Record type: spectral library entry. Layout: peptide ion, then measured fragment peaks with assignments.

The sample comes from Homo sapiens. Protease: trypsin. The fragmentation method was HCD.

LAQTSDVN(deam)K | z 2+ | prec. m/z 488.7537
129.103 <106> <y1-H2O+>
130.087 <62> <y1-NH3+>
147.114 <143> <y1+>
157.135 <742> <a2+>
157.510 <64>
183.077 <63>
185.130 <525> <b2+>
200.105 <84> <internal AQ>
213.088 <63>
241.999 <70>
255.021 <75>
262.141 <403> <y2+>
313.027 <114>
313.191 <106> <b3+>
361.210 <107> <y3+>
378.188 <78>
387.686 <626> <y7-H2O++>
401.530 <112>
408.391 <70>
414.696 <89>
415.150 <159>
467.580 <269>
467.914 <93>
476.082 <80>
519.947 <84>
563.278 <399>
663.338 <290>
664.319 <1000> <y6+>
757.340 <115>
774.370 <394> <y7-H2O+>
775.353 <771> <y7-NH3+>
792.381 <558> <y7+>
845.400 <124> <y8-H2O+>
863.416 <793> <y8+>
980.386 <92>
Confidence: confident, 99%

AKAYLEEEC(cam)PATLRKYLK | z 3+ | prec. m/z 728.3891
155.118 <153>
183.112 <179> <b2-NH3+>
200.139 <578> <b2+>
207.113 <235> <internal AY-CO>
228.133 <351>
235.107 <407> <internal AY>
243.134 <146> <internal LE>
249.159 <208> <internal YL-CO>
253.165 <214> <b3-H2O+>
258.144 <203>
259.091 <74> <internal EE>
260.196 <70> <y2+>
271.175 <333> <b3+>
277.155 <80> <internal YL>
315.165 <74>
333.178 <130>
348.191 <197> <internal AYL>
391.198 <225>
423.259 <67> <y3+>
434.238 <85> <b4+>
484.204 <81>
491.798 <172>
545.343 <149> <y9++>
551.355 <77> <y4+>
625.358 <193> <y10++>
640.805 <78>
676.327 <478>
690.375 <72>
702.308 <66>
705.371 <122>
745.879 <77> <y12-NH3++>
754.398 <303> <y12++>
773.351 <178>
802.401 <71>
809.908 <79> <y13-H2O++>
810.413 <215> <y13-NH3++>
818.915 <340> <y13++>
820.545 <81> <y6+>
868.459 <224>
871.390 <77>
875.460 <505> <y14++>
919.960 <70>
920.419 <155>
921.584 <230> <y7+>
943.576 <72>
948.987 <65>
956.992 <515> <y15++>
961.577 <70>
962.975 <68>
983.508 <152> <y16-H2O++>
984.004 <250> <y16-NH3++>
992.503 <818> <y16++>
1019.491 <166>
1072.663 <122>
1089.675 <1000> <y9+>
1232.647 <70>
1249.713 <367> <y10+>
1251.709 <71>
1361.708 <72> <y11-NH3+>
1378.747 <213> <y11+>
1490.751 <147> <y12-NH3+>
1507.795 <226> <y12+>
1508.767 <146>
1636.819 <81> <y13+>
Confidence: confident, 99%

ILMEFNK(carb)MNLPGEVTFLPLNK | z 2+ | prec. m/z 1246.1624
183.149 <30> <internal LP-CO>
199.180 <33> <a2+>
211.144 <44> <internal LP>
226.118 <38>
227.175 <99> <b2+>
244.128 <28> <y2-NH3+>
261.091 <57> <internal ME>
261.155 <157> <y2+>
284.124 <47> <internal PGE>
325.187 <72> <internal NLP>
358.214 <33> <b3+>
374.174 <33> <internal LME>
374.239 <48> <y3+>
383.192 <67> <internal PGEV>
408.156 <42> <internal MEF>
433.218 <29> <internal FNK(carb)>
453.284 <48> <y4-H2O+>
454.266 <52> <y4-NH3+>
466.229 <29>
471.292 <1000> <y4+>
487.257 <34> <b4+>
521.242 <30> <internal LMEF>
584.376 <193> <y5+>
613.296 <36>
631.309 <42> <internal PGEVTF>
676.280 <29>
716.399 <54>
726.383 <42>
731.338 <34> <b6-NH3+>
731.452 <71> <y6+>
744.391 <124>
748.371 <41> <b6+>
789.364 <29>
832.491 <133> <y7+>
859.433 <38>
876.461 <38>
885.413 <41>
902.442 <93> <b7-NH3+>
919.464 <48> <b7+>
931.562 <50> <y8+>
954.504 <37>
971.503 <32>
1016.467 <29>
1051.493 <30>
1102.548 <36>
1117.622 <42> <y10+>
1121.541 <39>
1147.525 <60> <b9-NH3+>
1164.561 <49> <b9+>
1197.660 <55> <y11-NH3+>
1198.644 <35>
1214.677 <761> <y11+>
1217.622 <47>
1224.659 <67>
1234.631 <128>
1243.585 <33>
1260.610 <92> <b10-NH3+>
1262.602 <47>
1277.634 <93> <b10+>
1327.762 <122> <y12+>
1441.806 <133> <y13+>
1572.848 <133> <y14+>
1814.971 <29>
1979.018 <30>
Confidence: confident, 99%